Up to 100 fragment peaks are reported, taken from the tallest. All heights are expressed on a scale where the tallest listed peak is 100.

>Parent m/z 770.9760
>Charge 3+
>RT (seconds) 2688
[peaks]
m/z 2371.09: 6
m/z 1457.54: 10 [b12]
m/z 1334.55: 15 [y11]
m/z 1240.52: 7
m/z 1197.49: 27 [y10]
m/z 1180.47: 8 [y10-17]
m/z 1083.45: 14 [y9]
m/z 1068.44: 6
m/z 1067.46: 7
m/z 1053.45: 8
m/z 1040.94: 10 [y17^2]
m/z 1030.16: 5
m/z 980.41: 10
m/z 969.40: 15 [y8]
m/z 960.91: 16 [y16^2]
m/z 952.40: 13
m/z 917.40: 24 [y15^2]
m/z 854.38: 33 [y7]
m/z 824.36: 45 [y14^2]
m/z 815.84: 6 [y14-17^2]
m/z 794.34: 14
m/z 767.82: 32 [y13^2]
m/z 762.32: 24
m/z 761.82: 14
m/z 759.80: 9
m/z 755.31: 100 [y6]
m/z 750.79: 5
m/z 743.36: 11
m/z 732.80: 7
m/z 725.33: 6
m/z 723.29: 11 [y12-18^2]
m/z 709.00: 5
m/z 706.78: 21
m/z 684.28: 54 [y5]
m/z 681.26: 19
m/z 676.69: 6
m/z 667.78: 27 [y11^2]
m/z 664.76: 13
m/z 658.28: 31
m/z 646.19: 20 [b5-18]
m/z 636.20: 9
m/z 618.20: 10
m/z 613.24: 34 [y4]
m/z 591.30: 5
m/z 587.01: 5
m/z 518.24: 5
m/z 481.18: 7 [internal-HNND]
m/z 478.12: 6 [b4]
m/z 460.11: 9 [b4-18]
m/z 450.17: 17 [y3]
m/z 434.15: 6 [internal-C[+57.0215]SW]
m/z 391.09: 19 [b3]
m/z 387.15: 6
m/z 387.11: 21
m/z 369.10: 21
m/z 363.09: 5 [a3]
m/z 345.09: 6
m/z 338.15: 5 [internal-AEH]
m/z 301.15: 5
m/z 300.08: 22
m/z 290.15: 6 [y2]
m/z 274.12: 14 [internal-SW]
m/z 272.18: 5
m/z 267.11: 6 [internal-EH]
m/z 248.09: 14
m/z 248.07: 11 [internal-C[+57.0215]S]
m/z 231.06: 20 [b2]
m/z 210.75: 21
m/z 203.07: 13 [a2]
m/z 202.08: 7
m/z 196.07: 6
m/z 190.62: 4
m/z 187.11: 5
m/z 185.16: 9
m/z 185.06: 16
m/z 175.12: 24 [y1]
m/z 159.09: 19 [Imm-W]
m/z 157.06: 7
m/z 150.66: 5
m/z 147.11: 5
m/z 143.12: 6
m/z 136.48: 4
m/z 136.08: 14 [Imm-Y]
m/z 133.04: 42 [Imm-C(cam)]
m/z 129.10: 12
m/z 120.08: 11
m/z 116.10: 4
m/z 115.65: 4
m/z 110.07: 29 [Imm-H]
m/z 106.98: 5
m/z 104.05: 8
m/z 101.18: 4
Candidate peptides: {"DDC[+57.0215]SWIAEHNNDVAAYC[+57.0215]DR": "99%"}
Chemical formula: C94H135N29O36S2
Calculated monoisotopic mass: 2309.9066 Da
Intensity explained: 60%
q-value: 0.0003

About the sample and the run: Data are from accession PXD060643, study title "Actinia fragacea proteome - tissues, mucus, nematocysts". The sample was sourced from Actinia fragacea. Cleaved with trypsin. Tandem mass spectra were obtained on Q Exactive HF.